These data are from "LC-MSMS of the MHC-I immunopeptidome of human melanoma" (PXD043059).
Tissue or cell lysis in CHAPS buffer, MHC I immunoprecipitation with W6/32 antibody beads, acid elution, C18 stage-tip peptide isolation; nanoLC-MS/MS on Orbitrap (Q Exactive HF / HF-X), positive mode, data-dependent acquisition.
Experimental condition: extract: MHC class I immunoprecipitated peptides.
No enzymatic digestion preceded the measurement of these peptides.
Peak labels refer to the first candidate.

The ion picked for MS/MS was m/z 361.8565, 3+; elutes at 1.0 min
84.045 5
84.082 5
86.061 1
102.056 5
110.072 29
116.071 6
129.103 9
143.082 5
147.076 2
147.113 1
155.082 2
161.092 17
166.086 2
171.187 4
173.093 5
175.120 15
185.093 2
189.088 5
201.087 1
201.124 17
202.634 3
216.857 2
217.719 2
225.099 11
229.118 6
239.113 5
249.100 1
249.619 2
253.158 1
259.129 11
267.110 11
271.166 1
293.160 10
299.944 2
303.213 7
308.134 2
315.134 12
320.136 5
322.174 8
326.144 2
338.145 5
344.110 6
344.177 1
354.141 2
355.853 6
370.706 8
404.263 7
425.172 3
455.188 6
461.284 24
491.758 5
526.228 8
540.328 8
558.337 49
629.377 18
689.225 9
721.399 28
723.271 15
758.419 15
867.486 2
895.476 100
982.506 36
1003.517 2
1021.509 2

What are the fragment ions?
175.120 (y1 +R), 303.213 (y2 +K), 404.263 (y3 +T), 202.634 (y3++), 461.284 (y4 +G), 558.337 (y5 +P), 629.377 (y6 +A), 758.419 (y7 +E), 895.476 (y8 +H), 982.506 (y9 +S), 491.758 (y9++), 189.088 (b2 +TS), 326.144 (b3 +H), 455.188 (b4 +E), 526.228 (b5 +A), 540.328 (y5-H2O), 370.706 (y7-H2O++), 308.134 (b3-H2O), 161.092 (a2), 355.853 (precursor-H2O+++), 155.082 (PG internal), 173.093 (EA-CO internal), 201.087 (EA internal), 225.099 (SH internal), 239.113 (HE-CO internal), 249.100 (HE-H2O internal), 267.110 (HE internal), 320.136 (HEA-H2O internal), 338.145 (HEA internal), 354.141 (SHE internal), 84.045 (imm(E-H2O)), 84.082 (imm(K-NH3)), 102.056 (imm(E)), 110.072 (imm(H))

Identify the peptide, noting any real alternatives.
TSHEAPGTKR - 99%

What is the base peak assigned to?
The peak at m/z 895.476 is y8: the last 8 residues (HEAPGTKR), charge 1+.

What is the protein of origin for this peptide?
Leucine-rich repeat-containing protein 41 (LRRC41, Q15345), residues 347 to 356.

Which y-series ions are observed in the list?
y1, y2, y3, y4, y5, y6, y7, y8 and y9.